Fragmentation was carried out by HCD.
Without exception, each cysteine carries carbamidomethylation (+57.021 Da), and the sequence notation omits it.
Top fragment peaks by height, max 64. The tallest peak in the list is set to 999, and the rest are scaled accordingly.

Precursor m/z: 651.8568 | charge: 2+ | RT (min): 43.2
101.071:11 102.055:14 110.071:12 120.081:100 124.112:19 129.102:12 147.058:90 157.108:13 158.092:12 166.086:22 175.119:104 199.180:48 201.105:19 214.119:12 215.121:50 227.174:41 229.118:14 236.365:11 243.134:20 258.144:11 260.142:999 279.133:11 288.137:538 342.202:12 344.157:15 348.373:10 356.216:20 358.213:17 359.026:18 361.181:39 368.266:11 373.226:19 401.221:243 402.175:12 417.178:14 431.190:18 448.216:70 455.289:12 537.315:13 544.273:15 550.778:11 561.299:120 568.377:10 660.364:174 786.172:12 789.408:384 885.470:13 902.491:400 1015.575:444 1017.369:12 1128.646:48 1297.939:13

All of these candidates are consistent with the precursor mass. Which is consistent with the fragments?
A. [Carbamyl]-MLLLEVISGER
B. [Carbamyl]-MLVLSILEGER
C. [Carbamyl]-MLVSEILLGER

Option A. Matching the b and y ions to the spectrum gives 10 for A, 5 for B and 5 for C.

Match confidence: 99%
Ion assignments: 102.055 imm(E); 147.058 a(1)+; 157.108 y(1)-H2O+; 158.092 y(1)-NH3+; 175.119 y(1)+; 199.180 internal-LL-CO; 227.174 internal-LL; 229.118 internal-EV; 243.134 internal-LE; 258.144 internal-ISG; 260.142 a(2)+; 288.137 b(2)+; 342.202 internal-LEV; 344.157 y(3)-NH3+; 356.216 internal-LLE; 361.181 y(3)+; 373.226 a(3)+; 401.221 b(3)+; 431.190 y(4)-NH3+; 448.216 y(4)+; 455.289 internal-LLEV; 544.273 y(5)-NH3+; 561.299 y(5)+; 660.364 y(6)+; 789.408 y(7)+; 885.470 y(8)-NH3+; 902.491 y(8)+; 1015.575 y(9)+